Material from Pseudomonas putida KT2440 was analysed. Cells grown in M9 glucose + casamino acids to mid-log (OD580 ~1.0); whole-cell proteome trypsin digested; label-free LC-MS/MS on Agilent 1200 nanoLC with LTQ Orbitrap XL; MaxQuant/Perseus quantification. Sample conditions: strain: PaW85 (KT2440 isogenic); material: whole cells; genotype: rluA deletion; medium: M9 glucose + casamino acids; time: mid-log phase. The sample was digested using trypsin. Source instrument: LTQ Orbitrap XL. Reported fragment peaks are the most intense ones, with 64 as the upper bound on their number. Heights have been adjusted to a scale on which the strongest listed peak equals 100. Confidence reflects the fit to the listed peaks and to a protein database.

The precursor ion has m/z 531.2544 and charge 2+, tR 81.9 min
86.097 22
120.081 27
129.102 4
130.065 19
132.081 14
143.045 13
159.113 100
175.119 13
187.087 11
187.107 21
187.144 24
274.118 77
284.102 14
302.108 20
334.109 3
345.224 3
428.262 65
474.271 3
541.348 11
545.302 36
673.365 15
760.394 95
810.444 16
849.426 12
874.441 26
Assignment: DWSQAEVAR
P(correct): 99%
Modified residues: none | Theoretical neutral mass: 1060.4938 Da | Cleavages seen: 6 of 8 | Source protein: Transcriptional regulator, Cro/CI family (PP_0852, Q88PJ8) | Position in protein: 28-36 | Taxon: Pseudomonas putida | Neutral mass: 1060.494 Da
Explained peaks: {"175.119": "y1", "274.118": "a2", "284.102": "b2-H2O", "302.108": "b2", "345.224": "y3", "474.271": "y4", "545.302": "y5", "673.365": "y6", "760.394": "y7"}